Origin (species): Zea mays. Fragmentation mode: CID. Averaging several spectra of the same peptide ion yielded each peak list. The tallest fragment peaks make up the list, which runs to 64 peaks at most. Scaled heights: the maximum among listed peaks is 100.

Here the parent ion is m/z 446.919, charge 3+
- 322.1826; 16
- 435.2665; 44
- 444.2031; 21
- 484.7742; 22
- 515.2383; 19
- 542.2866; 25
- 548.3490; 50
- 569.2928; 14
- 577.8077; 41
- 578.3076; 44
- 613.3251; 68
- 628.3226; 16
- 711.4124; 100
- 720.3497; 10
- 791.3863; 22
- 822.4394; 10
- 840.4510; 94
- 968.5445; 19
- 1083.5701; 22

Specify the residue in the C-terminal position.
The residue is arginine (R).

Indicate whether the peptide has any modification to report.
None.

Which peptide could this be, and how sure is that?
LAADKEYLLFR - 99%

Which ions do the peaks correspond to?
322.18 is y2, 435.27 is y3, 444.20 is int ADKE, 484.77 is y7²⁺, 542.29 is y8²⁺, 548.35 is y4, 569.29 is y9-NH3²⁺, 577.81 is y9²⁺, 578.31 is y9²⁺+i, 613.33 is y10²⁺, 628.32 is b6, 711.41 is y5, 791.39 is b7, 822.44 is y6-H2O, 840.45 is y6, 968.54 is y7, 1083.57 is y8

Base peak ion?
At m/z 711.4124 the ion is y5, which denotes the last 5 residues (YLLFR), charge 1+.

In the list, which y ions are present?
y2, y3, y4, y5, y6, y7, y8, y9 and y10.